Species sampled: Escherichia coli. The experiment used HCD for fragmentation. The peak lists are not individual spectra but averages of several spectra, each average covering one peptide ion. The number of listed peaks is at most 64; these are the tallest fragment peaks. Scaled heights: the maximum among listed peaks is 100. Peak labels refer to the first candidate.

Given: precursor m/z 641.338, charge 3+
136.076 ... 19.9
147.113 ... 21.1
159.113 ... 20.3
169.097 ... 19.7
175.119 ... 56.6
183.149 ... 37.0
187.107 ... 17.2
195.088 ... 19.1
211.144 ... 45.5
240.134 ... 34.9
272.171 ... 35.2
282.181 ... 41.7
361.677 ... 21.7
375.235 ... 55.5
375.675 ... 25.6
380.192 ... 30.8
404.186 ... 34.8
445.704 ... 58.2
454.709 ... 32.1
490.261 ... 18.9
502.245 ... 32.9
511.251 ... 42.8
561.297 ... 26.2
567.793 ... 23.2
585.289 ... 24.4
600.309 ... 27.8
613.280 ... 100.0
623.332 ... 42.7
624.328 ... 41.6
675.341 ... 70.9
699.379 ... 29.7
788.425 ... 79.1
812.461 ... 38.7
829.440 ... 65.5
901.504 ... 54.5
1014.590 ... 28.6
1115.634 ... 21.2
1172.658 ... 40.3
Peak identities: 175.12 y1 +R, 375.24 y3 +LS, 490.26 y4 +D, 561.30 y5 +A, 675.34 y6 +N, 788.43 y7 +L, 901.50 y8 +L, 1014.59 y9 +L, 1115.63 y10 +T, 1172.66 y11 +G, 613.28 b5, 375.68 b6²⁺ +H, 404.19 b7²⁺ +G, 454.71 b8²⁺ +T, 511.25 b9²⁺ +L, 567.79 b10²⁺ +L, 624.33 b11²⁺ +L, 445.70 b8-H2O²⁺, 502.25 b9-H2O²⁺, 585.29 a5, 195.09 internal HG
Best candidate: DRGFHHGTLLLNADLSR [very strong, 99%]
PTMs: none | Formula: C83H132N28O25 | Monoisotopic mass: 1920.9918 Da | Intensity explained: 62% | Bond coverage: 11 of 16 | From protein: Lipoate-protein ligase A (lplA, P32099) | Position in protein: 145-161 | Organism: Escherichia coli